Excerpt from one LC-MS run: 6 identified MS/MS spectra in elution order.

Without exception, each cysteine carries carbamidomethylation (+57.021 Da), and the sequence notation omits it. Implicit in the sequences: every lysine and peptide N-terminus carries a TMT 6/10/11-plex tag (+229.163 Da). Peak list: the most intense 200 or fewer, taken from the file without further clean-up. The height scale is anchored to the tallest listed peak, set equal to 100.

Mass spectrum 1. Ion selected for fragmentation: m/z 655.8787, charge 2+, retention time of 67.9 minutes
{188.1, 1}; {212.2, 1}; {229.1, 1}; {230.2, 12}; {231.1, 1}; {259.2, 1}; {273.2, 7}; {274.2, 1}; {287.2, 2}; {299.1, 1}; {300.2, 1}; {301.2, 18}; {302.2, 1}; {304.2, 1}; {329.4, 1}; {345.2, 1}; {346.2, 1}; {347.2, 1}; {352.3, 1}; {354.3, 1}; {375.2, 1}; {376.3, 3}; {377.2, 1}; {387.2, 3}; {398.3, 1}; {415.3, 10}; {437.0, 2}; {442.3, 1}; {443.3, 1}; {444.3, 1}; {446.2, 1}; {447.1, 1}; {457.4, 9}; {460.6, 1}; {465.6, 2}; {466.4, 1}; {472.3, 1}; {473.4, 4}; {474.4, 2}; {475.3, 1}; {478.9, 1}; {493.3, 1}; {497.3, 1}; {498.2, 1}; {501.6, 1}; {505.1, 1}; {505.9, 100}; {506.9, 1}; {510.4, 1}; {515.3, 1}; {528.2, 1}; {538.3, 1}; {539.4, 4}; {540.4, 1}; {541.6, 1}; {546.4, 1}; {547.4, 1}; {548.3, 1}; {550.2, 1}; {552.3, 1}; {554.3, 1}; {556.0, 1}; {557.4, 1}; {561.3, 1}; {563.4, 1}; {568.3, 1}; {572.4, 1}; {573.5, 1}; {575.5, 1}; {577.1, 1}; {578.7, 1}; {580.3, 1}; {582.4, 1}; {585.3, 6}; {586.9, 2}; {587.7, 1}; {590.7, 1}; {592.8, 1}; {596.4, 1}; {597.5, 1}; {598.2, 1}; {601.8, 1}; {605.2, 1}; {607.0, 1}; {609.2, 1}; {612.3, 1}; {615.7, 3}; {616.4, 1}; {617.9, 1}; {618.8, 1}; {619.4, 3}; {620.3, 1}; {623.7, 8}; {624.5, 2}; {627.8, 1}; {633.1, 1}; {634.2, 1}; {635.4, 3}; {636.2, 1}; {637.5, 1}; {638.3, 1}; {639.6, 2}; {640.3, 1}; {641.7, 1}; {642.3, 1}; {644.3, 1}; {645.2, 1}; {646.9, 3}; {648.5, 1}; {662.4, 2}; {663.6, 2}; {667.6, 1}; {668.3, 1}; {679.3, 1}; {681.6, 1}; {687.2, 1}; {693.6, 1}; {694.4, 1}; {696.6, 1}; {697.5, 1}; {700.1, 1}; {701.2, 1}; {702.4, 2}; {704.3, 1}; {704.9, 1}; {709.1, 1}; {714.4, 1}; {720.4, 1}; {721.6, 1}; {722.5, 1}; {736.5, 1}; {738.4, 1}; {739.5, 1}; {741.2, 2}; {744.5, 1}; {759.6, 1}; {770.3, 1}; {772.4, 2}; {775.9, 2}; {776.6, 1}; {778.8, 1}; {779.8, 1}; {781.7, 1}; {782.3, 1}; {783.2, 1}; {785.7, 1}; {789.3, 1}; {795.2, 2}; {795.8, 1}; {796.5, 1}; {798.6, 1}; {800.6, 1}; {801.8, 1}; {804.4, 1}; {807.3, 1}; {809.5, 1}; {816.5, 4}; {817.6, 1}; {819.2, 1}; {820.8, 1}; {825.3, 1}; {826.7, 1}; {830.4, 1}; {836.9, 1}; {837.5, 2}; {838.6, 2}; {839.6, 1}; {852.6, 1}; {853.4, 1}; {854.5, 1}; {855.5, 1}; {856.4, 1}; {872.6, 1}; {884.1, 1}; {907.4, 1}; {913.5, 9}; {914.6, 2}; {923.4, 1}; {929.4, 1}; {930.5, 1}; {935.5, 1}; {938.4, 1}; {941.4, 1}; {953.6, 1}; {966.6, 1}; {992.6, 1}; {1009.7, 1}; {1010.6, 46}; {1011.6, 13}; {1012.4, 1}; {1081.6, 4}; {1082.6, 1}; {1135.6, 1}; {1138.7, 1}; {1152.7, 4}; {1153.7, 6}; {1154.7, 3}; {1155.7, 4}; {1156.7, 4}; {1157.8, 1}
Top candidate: APPGGYYK
Estimated confidence: secure
Calculated monoisotopic mass: 1309.7436 Da | Matched intensity: 53% | Cleavages seen: 5 of 7 | Residues whose order the peaks leave open: G4-Y6
Fragment matches: 376.3 is y1; 539.4 is y2; 816.5 is y5; 913.5 is y6; 457.4 is y6^2; 1010.6 is y7; 505.9 is y7^2; 301.2 is b1; 273.2 is a1; 646.9 is p-H2O^2; 377.2 is y1 isotope; 540.4 is y2 isotope; 817.6 is y5 isotope; 914.6 is y6 isotope; 1011.6 is y7 isotope

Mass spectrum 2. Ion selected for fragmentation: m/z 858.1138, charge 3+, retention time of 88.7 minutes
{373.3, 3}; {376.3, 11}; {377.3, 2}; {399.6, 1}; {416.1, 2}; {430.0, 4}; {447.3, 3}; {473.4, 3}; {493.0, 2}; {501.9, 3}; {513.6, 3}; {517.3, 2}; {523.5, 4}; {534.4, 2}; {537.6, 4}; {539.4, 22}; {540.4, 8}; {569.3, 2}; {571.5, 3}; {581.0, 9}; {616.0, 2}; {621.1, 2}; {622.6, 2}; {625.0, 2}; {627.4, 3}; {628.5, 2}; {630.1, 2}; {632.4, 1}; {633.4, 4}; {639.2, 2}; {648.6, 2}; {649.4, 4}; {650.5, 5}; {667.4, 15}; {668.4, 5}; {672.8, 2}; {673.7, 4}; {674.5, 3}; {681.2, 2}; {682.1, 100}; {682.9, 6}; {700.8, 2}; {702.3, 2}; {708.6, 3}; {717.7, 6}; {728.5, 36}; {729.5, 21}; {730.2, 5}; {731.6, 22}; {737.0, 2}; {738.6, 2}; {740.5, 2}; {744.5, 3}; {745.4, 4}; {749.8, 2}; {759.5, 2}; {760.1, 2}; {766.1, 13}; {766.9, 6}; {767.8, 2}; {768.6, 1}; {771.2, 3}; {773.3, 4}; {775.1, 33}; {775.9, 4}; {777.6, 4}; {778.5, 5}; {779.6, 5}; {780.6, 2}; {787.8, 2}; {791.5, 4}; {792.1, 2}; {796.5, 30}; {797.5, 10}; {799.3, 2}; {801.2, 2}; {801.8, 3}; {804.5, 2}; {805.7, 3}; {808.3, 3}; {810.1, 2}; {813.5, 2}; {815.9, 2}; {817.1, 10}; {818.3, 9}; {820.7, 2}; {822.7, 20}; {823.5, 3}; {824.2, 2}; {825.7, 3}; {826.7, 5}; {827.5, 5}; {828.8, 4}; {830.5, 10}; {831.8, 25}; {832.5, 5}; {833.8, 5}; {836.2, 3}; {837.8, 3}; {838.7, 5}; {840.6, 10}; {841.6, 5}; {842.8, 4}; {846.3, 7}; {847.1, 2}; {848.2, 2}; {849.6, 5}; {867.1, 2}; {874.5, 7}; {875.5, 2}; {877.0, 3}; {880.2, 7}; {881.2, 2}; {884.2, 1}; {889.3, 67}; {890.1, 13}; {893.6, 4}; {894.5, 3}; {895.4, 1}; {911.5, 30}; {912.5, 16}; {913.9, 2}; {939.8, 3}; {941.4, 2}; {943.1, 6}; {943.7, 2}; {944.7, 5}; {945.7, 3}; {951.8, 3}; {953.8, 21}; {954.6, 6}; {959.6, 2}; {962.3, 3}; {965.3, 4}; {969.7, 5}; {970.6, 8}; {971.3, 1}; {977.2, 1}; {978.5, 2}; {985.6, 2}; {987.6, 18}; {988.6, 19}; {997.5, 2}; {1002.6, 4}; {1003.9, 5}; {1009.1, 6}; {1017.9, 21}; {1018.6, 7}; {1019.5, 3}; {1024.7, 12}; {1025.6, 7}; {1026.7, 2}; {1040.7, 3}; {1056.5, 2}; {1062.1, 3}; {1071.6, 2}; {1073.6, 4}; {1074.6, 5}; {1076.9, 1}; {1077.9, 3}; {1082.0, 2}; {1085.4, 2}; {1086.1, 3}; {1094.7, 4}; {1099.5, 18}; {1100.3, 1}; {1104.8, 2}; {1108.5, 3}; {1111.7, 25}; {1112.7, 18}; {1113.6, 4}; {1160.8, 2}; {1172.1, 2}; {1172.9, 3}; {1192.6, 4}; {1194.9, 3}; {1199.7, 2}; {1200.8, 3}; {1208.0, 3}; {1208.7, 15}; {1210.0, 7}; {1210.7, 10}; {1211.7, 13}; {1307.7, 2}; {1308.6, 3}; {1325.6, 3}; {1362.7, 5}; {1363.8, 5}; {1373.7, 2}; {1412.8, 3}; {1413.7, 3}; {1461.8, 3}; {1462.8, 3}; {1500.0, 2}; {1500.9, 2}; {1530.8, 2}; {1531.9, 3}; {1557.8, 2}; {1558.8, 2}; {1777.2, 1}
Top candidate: RTGSNISGASSDVSLDEQYK
Estimated confidence: secure
Calculated monoisotopic mass: 2571.3182 Da | Matched intensity: 56% | Cleavages seen: 11 of 19 | Residues whose order the peaks leave open: R1-G8, S11-D12
Fragment matches: 376.3 is y1; 539.4 is y2; 667.4 is y3; 796.5 is y4; 911.5 is y5; 1024.7 is y6; 1111.7 is y7; 1210.7 is y8; 1412.8 is y10; 1002.6 is b8; 1073.6 is b9; 1160.8 is b10; 581.0 is b10^2; 1362.7 is b12; 682.1 is b12^2; 1461.8 is b13; 731.6 is b13^2; 775.1 is b14^2; 831.8 is b15^2; 889.3 is b16^2; 953.8 is b17^2; 1017.9 is b18^2; 1099.5 is b19^2; 649.4 is y3-H2O; 778.5 is y4-H2O; 893.6 is y5-H2O; 1307.7 is y9-H2O; 728.5 is b5-NH3; 840.6 is b6-H2O; 985.6 is b8-NH3; 766.1 is b14-H2O^2; 822.7 is b15-H2O^2; 830.5 is a6; 377.3 is y1 isotope; 540.4 is y2 isotope; 668.4 is y3 isotope; 729.5 is b5-NH3 isotope; 797.5 is y4 isotope; 912.5 is y5 isotope; 1025.6 is y6 isotope; 1112.7 is y7 isotope; 1363.8 is b12 isotope; 1413.7 is y10 isotope; 1462.8 is b13 isotope

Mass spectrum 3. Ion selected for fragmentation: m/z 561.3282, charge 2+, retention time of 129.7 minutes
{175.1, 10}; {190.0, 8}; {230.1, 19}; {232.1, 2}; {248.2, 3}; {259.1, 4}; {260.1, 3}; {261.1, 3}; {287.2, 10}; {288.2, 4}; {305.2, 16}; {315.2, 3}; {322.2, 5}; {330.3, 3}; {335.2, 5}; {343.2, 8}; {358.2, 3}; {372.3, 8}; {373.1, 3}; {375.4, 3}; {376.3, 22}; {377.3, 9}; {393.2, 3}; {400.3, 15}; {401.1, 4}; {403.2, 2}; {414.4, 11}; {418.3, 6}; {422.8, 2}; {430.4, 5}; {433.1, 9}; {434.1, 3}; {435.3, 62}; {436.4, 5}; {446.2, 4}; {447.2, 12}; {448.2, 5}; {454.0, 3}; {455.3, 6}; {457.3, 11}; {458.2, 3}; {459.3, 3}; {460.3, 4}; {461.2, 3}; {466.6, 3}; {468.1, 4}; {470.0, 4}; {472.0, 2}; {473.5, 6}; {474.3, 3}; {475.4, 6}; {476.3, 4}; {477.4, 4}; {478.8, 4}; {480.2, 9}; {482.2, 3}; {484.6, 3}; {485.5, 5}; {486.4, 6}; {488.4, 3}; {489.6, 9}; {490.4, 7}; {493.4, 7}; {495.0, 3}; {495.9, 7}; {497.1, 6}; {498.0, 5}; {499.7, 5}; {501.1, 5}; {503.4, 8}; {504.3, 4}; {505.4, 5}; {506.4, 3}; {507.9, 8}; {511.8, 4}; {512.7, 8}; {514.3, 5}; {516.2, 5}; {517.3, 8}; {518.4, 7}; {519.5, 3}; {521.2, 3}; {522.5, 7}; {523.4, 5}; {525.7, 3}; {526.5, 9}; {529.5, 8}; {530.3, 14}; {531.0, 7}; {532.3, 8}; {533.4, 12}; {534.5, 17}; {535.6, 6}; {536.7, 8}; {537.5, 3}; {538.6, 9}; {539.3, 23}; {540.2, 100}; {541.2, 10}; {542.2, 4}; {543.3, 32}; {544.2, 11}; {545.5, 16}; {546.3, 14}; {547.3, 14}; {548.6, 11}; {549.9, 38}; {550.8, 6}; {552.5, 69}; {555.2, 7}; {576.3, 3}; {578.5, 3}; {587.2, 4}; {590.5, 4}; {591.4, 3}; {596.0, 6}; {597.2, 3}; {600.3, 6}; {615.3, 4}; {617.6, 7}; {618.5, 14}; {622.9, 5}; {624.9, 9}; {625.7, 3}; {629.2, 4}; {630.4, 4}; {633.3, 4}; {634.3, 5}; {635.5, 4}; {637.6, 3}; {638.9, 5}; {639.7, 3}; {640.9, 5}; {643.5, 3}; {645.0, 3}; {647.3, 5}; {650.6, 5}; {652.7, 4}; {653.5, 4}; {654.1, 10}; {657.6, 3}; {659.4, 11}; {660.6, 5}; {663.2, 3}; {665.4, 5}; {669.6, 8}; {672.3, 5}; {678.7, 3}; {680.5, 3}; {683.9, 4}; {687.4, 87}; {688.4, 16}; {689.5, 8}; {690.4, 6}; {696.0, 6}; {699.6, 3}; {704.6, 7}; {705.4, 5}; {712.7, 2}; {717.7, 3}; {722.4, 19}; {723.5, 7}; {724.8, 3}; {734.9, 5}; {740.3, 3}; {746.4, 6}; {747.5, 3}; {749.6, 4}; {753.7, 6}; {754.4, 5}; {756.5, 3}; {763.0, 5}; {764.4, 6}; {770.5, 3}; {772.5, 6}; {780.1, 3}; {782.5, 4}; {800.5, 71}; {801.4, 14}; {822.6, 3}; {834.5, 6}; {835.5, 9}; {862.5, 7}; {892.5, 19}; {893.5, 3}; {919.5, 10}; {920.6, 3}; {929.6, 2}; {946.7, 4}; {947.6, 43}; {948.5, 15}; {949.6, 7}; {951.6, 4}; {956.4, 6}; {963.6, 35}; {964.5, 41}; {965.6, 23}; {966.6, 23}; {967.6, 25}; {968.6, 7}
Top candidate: GLGTELFR
Estimated confidence: probable
Calculated monoisotopic mass: 1120.6443 Da | Matched intensity: 29% | Cleavages seen: 6 of 7 | Residues whose order the peaks leave open: T4-E5
Fragment matches: 175.1 is y1; 322.2 is y2; 435.3 is y3; 665.4 is y5; 722.4 is y6; 835.5 is y7; 287.2 is b1; 400.3 is b2; 457.3 is b3; 687.4 is b5; 800.5 is b6; 947.6 is b7; 305.2 is y2-NH3; 547.3 is y4-NH3; 782.5 is b6-H2O; 659.4 is a5; 552.5 is p-H2O^2; 436.4 is y3 isotope; 458.2 is b3 isotope; 688.4 is b5 isotope; 723.5 is y6 isotope; 801.4 is b6 isotope; 948.5 is b7 isotope

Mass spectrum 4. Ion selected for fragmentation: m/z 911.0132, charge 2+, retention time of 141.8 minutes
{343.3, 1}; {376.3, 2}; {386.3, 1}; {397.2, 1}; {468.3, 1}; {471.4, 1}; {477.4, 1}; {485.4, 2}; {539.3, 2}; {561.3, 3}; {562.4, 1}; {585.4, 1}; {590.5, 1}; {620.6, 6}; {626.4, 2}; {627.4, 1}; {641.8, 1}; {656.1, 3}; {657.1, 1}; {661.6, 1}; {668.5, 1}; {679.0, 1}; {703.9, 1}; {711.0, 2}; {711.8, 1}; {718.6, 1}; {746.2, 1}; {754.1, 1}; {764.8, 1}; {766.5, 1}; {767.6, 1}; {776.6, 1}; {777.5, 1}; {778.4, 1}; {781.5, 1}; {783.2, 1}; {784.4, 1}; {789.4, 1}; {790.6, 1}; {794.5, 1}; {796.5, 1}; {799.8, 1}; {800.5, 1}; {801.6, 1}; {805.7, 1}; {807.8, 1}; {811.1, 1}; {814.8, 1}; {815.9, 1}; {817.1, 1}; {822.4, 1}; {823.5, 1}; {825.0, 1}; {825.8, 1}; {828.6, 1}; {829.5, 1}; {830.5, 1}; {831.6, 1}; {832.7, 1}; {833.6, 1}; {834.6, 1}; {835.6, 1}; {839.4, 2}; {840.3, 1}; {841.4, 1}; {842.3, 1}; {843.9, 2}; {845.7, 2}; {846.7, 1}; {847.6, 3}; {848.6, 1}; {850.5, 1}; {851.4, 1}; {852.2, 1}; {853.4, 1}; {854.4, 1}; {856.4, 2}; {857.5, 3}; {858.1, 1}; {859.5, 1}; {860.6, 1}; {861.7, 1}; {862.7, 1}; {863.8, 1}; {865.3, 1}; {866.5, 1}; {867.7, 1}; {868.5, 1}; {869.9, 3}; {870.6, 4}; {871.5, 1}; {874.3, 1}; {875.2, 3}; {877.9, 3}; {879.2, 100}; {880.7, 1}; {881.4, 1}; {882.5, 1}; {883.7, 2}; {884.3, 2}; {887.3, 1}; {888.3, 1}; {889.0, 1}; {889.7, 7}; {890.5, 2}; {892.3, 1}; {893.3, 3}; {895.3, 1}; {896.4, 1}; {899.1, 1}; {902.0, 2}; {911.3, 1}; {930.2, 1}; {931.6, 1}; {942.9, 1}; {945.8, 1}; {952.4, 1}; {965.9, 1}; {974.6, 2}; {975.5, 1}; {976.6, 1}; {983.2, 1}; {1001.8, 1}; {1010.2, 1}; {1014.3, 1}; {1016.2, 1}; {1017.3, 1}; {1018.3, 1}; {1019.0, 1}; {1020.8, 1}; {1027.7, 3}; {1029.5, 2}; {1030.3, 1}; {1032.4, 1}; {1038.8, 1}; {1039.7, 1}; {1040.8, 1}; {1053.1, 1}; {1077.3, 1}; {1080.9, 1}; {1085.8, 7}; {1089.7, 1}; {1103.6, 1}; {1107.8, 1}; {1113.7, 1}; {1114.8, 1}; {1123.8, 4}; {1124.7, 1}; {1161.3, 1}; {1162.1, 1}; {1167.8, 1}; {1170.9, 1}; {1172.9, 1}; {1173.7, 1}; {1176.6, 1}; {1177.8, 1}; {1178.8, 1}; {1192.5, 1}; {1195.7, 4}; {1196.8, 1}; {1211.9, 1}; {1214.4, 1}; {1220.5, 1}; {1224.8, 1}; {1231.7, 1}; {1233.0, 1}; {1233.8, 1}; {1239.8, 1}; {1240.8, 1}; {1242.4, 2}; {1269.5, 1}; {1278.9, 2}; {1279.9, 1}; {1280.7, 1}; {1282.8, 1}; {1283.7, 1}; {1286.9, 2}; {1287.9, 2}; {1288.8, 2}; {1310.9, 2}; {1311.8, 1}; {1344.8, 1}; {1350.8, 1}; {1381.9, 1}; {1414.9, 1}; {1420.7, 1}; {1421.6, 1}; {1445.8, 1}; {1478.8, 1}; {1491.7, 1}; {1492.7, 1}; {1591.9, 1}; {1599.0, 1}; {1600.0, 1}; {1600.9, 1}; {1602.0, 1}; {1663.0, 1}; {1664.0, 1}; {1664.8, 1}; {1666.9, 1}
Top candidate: LQNM[+15.9949]LEEQLTK
Estimated confidence: probable
Calculated monoisotopic mass: 1820.0119 Da | Matched intensity: 3% | Cleavages seen: 2 of 10 | Residues whose order the peaks leave open: L1-L5, E7-K11
Fragment matches: 847.6 is y5; 845.7 is b5; 974.6 is b6; 846.7 is b5 isotope; 848.6 is y5 isotope; 975.5 is b6 isotope

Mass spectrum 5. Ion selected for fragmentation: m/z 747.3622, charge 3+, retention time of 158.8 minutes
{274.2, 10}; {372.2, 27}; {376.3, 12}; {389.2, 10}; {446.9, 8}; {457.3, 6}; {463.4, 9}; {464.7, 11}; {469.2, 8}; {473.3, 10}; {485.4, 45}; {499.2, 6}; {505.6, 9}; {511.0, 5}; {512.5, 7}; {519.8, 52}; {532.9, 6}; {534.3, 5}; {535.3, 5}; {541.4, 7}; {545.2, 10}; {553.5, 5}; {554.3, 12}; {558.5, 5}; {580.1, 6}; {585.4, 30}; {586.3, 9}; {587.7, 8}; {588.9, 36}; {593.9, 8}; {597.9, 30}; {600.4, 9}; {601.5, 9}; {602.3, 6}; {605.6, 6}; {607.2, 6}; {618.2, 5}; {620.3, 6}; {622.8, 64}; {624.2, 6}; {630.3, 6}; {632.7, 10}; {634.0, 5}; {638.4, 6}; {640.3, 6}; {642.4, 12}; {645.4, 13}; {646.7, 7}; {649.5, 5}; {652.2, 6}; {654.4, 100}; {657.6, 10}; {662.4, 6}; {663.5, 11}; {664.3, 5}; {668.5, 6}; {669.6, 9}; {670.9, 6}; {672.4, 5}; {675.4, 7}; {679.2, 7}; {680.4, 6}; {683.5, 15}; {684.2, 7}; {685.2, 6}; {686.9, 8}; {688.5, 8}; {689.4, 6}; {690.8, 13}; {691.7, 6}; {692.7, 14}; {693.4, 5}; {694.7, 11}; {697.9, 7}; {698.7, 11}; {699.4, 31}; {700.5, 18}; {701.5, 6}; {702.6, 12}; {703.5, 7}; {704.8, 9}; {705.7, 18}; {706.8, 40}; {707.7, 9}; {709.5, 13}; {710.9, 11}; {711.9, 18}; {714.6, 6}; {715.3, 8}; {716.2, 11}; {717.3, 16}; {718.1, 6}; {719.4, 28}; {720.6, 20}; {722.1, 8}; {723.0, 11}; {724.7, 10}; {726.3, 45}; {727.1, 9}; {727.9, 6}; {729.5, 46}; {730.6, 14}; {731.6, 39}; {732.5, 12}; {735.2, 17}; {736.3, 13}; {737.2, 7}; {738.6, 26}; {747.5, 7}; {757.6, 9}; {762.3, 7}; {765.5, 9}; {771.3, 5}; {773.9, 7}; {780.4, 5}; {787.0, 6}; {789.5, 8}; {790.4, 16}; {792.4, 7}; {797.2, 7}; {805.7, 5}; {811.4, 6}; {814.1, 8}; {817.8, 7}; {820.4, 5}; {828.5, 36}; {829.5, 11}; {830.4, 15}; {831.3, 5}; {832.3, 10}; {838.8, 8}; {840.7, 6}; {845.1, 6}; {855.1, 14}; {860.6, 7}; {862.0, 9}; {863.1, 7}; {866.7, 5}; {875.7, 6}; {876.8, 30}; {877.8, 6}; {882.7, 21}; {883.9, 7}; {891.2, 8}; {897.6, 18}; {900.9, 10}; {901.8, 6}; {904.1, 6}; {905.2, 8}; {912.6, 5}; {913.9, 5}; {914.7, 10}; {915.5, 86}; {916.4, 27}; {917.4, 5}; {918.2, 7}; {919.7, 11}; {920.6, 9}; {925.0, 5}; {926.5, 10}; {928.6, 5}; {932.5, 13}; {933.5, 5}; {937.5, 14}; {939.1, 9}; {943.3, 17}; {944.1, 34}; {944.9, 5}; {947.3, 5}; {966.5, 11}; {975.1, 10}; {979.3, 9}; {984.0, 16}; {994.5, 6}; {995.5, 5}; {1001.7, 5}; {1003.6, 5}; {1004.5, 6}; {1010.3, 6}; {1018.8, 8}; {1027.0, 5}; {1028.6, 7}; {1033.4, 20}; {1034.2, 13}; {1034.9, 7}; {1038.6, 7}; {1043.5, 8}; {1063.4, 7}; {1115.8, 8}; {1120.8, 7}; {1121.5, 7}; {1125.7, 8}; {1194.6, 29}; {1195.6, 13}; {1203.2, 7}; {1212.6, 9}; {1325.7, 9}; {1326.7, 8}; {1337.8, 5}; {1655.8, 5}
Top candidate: ADMDQFTSSISENPVDVR
Estimated confidence: secure
Calculated monoisotopic mass: 2239.0630 Da | Matched intensity: 29% | Cleavages seen: 13 of 17 | Residues whose order the peaks leave open: A1-D4, V17-R18
Fragment matches: 274.2 is y2; 389.2 is y3; 585.4 is y5; 699.4 is y6; 828.5 is y7; 915.5 is y8; 1028.6 is y9; 1115.8 is y10; 726.3 is y13^2; 662.4 is b4; 790.4 is b5; 937.5 is b6; 1038.6 is b7; 519.8 is b7^2; 1125.7 is b8; 1212.6 is b9; 1325.7 is b10; 663.5 is b10^2; 706.8 is b11^2; 1655.8 is b13; 876.8 is b14^2; 926.5 is b15^2; 984.0 is b16^2; 897.6 is y8-H2O; 654.4 is b10-H2O^2; 975.1 is b16-H2O^2; 586.3 is y5 isotope; 700.5 is y6 isotope; 829.5 is y7 isotope; 916.4 is y8 isotope; 1326.7 is b10 isotope

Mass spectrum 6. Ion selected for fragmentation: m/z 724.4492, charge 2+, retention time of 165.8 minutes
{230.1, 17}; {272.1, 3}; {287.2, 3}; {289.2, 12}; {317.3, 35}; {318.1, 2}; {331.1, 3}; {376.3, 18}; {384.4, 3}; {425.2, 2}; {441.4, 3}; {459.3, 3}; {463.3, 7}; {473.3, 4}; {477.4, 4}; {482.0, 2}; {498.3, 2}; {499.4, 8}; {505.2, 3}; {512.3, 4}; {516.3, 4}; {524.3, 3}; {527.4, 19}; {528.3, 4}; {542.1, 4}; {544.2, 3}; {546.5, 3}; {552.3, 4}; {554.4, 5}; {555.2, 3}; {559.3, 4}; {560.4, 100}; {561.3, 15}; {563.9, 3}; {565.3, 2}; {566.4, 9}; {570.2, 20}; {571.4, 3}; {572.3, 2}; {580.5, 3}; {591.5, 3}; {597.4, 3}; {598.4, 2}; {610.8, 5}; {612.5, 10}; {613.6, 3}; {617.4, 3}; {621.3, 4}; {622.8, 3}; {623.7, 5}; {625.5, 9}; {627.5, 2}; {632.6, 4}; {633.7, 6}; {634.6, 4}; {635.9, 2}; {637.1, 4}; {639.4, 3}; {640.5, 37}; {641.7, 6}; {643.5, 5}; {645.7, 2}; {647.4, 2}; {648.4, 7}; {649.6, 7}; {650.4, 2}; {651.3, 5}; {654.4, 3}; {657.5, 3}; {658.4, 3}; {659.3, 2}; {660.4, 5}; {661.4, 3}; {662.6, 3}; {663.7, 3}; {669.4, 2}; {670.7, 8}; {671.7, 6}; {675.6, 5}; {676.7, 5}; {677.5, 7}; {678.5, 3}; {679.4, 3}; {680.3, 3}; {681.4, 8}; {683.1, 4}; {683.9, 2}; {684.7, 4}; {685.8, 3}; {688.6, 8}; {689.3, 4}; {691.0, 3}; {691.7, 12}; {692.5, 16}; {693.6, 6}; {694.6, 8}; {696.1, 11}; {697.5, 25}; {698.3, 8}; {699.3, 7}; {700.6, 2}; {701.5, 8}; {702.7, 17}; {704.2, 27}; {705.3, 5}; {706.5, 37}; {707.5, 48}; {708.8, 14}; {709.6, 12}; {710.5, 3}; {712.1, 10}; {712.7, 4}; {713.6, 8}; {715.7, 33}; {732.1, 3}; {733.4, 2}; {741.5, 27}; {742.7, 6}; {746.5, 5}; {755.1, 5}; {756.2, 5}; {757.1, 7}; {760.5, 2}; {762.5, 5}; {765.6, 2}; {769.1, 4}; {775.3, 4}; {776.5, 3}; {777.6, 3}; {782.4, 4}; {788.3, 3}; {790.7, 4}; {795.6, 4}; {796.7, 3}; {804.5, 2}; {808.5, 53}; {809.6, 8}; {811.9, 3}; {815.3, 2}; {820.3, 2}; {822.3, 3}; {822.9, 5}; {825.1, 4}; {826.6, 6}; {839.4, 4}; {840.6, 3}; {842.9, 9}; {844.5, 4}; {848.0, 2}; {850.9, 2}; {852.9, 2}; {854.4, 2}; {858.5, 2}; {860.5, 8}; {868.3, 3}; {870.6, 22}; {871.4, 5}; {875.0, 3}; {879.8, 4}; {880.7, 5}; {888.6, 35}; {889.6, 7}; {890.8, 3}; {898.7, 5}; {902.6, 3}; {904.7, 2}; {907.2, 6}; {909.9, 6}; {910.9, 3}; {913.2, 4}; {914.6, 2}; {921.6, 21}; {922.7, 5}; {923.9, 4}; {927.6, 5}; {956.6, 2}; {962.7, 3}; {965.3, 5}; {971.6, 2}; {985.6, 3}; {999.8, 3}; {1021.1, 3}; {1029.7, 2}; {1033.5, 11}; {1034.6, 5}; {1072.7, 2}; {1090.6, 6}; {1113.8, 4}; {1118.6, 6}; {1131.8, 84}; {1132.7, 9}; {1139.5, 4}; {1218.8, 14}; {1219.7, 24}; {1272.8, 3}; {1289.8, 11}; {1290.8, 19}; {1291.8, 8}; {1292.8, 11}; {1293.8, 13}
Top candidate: SPLLTFPSK
Estimated confidence: secure
Calculated monoisotopic mass: 1446.8852 Da | Matched intensity: 41% | Cleavages seen: 7 of 8 | Residues whose order the peaks leave open: P2-L3
Fragment matches: 376.3 is y1; 463.3 is y2; 560.4 is y3; 707.5 is y4; 808.5 is y5; 921.6 is y6; 1131.8 is y8; 566.4 is y8^2; 317.3 is b1; 527.4 is b3; 640.5 is b4; 741.5 is b5; 888.6 is b6; 985.6 is b7; 1072.7 is b8; 870.6 is b6-H2O; 289.2 is a1; 499.4 is a3; 612.5 is a4; 715.7 is p-H2O^2; 528.3 is b3 isotope; 561.3 is y3 isotope; 809.6 is y5 isotope; 871.4 is b6-H2O isotope; 889.6 is b6 isotope; 922.7 is y6 isotope; 1132.7 is y8 isotope

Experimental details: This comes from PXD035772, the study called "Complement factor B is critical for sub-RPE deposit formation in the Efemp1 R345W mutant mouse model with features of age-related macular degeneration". Organism of origin: Mus musculus. Proteolytic enzyme: trypsin. Fragmentation was carried out by CID, with Orbitrap Fusion Lumos as the instrument. Fragment masses are of low resolution, good to about 0.5 m/z.